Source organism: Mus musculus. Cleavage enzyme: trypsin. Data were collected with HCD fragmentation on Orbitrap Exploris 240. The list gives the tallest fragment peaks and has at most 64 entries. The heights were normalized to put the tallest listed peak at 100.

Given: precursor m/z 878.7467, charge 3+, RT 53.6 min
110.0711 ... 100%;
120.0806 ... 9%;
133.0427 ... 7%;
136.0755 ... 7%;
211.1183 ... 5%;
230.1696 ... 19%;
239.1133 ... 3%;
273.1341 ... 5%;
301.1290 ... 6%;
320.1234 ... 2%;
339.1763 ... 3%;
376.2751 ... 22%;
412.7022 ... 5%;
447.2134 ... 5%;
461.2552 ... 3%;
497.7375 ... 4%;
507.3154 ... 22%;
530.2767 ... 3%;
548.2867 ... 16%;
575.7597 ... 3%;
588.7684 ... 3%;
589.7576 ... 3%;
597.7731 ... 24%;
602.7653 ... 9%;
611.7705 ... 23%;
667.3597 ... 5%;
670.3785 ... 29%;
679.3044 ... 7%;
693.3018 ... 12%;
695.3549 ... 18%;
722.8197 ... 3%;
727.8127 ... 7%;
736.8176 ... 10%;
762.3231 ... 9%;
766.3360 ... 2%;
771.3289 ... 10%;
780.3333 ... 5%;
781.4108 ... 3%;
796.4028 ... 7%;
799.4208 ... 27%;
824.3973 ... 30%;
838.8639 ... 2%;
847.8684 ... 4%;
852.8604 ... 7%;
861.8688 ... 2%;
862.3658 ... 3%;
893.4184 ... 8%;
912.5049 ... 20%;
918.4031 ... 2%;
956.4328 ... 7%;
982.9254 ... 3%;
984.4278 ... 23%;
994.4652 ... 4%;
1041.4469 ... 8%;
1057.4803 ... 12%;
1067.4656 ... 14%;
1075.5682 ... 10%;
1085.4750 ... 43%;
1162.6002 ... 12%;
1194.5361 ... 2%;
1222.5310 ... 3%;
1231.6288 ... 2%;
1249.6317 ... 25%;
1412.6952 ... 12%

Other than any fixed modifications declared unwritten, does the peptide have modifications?
Yes, specifically a TMT 6/10/11-plex tag on the N-terminus, carbamidomethylation on C7 and a TMT 6/10/11-plex tag on K18.

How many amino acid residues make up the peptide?
18 residues in total.

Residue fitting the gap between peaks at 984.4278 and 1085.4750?
The gap comes to 101.0472. The residue that fits is threonine (T), residue mass 101.0477.

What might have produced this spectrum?
[TMT6plex]-GSSSFEC[Carbamidomethyl]THYSSYLEYMK[TMT6plex]
Assignment confidence: very high
Close rivals: n/a

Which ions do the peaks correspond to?
110.0711: Imm-H
120.0806: Imm-F
133.0427: Imm-C(cam)
136.0755: Imm-Y
211.1183: int. TH-28
230.1696: tag ion
239.1133: int. TH
273.1341: int. HY-28
301.1290: int. HY
376.2751: y(1)
461.2552: b(3)
507.3154: y(2)
530.2767: b(4)-18
548.2867: b(4)
602.7653: b(9)-18(2+)
611.7705: b(9)(2+)
667.3597: a(5)
670.3785: y(3)
693.3018: b(10)(2+)
695.3549: b(5)
727.8127: b(11)-18(2+)
736.8176: b(11)(2+)
771.3289: b(12)-18(2+)
780.3333: b(12)(2+)
781.4108: y(4)-18
796.4028: a(6)
799.4208: y(4)
824.3973: b(6)
852.8604: b(13)-18(2+)
861.8688: b(13)(2+)
862.3658: b(13)(2+) iso1
912.5049: y(5)
918.4031: b(14)(2+)
956.4328: a(7)
982.9254: b(15)(2+)
984.4278: b(7)
1057.4803: a(8)
1067.4656: b(8)-18
1075.5682: y(6)
1085.4750: b(8)
1162.6002: y(7)
1194.5361: a(9)
1222.5310: b(9)
1231.6288: y(8)-18
1249.6317: y(8)
1412.6952: y(9)

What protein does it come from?
Catechol O-methyltransferase (Comt, O88587), residues 228 to 245.

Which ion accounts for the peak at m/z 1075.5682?
The ion y(6) gives the peak at m/z 1075.5682; it corresponds to the last 6 residues (YLEYMK), charge 1+.